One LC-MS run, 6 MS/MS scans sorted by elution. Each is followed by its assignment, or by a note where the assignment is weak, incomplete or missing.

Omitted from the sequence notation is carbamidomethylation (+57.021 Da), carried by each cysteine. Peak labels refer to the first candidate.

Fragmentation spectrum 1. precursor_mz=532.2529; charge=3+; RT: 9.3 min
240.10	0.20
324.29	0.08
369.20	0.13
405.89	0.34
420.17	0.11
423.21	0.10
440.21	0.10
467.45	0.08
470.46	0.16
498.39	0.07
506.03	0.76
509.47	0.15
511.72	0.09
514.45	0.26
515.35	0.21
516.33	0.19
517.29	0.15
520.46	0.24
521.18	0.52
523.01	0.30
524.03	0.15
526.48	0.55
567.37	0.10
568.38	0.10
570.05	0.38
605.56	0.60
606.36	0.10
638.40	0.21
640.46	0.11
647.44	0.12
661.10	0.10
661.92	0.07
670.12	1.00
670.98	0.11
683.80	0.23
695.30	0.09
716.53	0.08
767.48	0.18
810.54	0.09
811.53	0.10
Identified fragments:
b2-NH3	240.10
y5++	324.29
b3-NH3	369.20
y6++	405.89
b4-NH3	440.21
y7++	470.46
y8++	506.03
p-H2O+++	526.48
y9++	570.05
y10++	605.56
y5	647.44
y11++	670.12
y6	810.54
Assignment: QQEAQAEYDQTRK
Match probability: 0.99
Not ruled out: none in contention
Source protein: Peptide chain release factor 1 (prfA, P45872); Organism: Bacillus subtilis; Precursor neutral mass: 1593.737 Da; Order not fixed by the main ion series: D9-K13

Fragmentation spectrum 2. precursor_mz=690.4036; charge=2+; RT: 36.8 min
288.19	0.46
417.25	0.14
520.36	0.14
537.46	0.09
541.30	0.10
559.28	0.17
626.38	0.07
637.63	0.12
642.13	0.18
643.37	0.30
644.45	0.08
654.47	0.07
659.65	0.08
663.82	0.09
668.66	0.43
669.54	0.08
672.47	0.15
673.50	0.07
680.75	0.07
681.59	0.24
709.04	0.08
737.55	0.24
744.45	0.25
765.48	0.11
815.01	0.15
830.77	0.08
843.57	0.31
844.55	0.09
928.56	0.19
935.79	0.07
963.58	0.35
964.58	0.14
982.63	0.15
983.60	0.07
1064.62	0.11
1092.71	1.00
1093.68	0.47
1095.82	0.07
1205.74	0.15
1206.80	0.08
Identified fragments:
y2	288.19
y3	417.25
b5-NH3	520.36
b5	537.46
y5-NH3	626.38
y11++	642.13
y5	643.37
y5 isotope	644.45
p-H2O++	681.59
b7	737.55
y6	744.45
y7	843.57
y7 isotope	844.55
b9	963.58
b9 isotope	964.58
y8-NH3	982.63
y8-NH3 isotope	983.60
a10	1064.62
b10	1092.71
b10 isotope	1093.68
b11	1205.74
b11 isotope	1206.80
Assignment: [+26.0157]-AGLIRVTPEELR
Match probability: 0.85
Not ruled out: none in contention
Source protein: Protein YukE (yukE, C0SP85); Organism: Bacillus subtilis; Precursor neutral mass: 1378.793 Da; Order not fixed by the main ion series: G2-R5, P8-E9

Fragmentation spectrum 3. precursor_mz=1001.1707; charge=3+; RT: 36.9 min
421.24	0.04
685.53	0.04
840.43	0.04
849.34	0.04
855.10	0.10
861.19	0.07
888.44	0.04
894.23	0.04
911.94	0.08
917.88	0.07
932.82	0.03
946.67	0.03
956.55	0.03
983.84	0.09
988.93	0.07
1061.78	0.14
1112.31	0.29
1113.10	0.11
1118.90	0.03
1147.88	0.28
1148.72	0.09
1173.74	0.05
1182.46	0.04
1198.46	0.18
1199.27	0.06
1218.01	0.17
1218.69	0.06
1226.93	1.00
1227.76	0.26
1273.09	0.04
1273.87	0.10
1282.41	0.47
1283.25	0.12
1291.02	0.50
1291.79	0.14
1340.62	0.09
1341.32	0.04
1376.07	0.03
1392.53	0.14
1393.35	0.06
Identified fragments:
b4	421.24
y15++	840.43
y25+++	894.23
y26+++	917.88
y19++	1061.78
y20++	1112.31
y21++	1147.88
y22++	1198.46
y23++	1226.93
y24-H2O++	1282.41
y24++	1291.02
y25++	1340.62
y26++	1376.07
b26++	1392.53
Assignment: YSAVQGTATEENATAIQREAVQ[+0.9840]HIVDAK
Match probability: 0.35
Not ruled out: YSAVQGTATEENATAIQ[+0.9840]REAVQHIVDAK, probability 0.30; YSAVQGTATEEN[+0.9840]ATAIQREAVQHIVDAK, probability 0.10
Precursor neutral mass: 3000.490 Da

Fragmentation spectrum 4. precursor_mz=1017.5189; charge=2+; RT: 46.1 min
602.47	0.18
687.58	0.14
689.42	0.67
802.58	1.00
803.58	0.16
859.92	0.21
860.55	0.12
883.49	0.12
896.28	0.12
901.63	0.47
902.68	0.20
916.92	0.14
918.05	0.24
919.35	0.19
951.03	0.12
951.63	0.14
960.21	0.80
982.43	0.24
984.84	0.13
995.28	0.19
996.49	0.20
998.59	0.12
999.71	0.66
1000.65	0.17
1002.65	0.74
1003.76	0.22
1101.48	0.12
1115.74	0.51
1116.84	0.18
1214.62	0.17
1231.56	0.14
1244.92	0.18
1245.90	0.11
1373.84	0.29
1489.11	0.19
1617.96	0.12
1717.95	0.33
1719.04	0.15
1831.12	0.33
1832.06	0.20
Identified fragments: no ion series assigned
Assignment: none found
Precursor neutral mass: 2033.023 Da

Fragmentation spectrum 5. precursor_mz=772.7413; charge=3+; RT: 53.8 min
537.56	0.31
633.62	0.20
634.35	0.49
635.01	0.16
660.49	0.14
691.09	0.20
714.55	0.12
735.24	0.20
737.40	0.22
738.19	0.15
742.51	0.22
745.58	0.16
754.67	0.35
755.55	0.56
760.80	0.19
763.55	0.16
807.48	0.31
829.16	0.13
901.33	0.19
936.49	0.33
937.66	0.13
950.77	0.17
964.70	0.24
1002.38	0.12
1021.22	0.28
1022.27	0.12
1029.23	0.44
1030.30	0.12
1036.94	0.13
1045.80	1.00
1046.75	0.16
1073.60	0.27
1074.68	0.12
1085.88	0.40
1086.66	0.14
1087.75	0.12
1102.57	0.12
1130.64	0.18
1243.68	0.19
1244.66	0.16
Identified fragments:
y9++	537.56
y6	660.49
b12++	691.09
y19+++	735.24
b13++	755.55
y7	807.48
b14++	829.16
y15++	901.33
y8	936.49
y8 isotope	937.66
b17++	964.70
y17++	1002.38
b18++	1021.22
y18++	1045.80
y9	1073.60
y9 isotope	1074.68
b19++	1085.88
b10	1130.64
b11	1243.68
b11 isotope	1244.66
Assignment: LLSSDERQ[+0.9840]SIIHEFTGLLEK
Match probability: 0.90
Not ruled out: none in contention
Source protein: Coproheme decarboxylase (chdC, P39645); Organism: Bacillus subtilis; Precursor neutral mass: 2315.202 Da; Order not fixed by the main ion series: S4-D5, E6-I10, T15-L17

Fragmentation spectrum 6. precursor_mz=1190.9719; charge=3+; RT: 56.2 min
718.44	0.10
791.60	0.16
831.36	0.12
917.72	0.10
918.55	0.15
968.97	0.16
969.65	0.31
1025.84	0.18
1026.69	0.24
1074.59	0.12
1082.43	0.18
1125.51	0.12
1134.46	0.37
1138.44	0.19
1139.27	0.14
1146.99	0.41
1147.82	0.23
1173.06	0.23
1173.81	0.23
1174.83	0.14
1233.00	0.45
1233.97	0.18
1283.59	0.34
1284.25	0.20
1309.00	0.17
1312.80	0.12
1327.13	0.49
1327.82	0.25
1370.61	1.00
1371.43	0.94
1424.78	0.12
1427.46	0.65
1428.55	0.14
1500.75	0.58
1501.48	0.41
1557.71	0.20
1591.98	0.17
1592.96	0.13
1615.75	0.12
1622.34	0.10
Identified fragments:
b6	718.44
b7	831.36
b8	918.55
y20++	969.65
y22++	1082.43
y23++	1146.99
y24-H2O++	1173.81
y25++	1233.00
y26++	1283.59
y27++	1327.13
y28++	1370.61
y29++	1427.46
y30++	1500.75
y31++	1557.71
b15-H2O	1615.75
y32++	1622.34
Assignment: QAEEIFISSTTAEIIPVVTLDGQ[+0.9840]SIGSGKPGPVTK
Match probability: 0.45
Not ruled out: QAEEIFISSTTAEIIPVVTLDGQSIGSGKPGPVTK at M+1, probability 0.30
Precursor neutral mass: 3569.894 Da

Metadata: Organism of origin: Bacillus subtilis subsp. subtilis str. 168. Proteins were cut into peptides with trypsin. Fragmentation type: CID. Expect fragment mass errors of up to 0.5 m/z.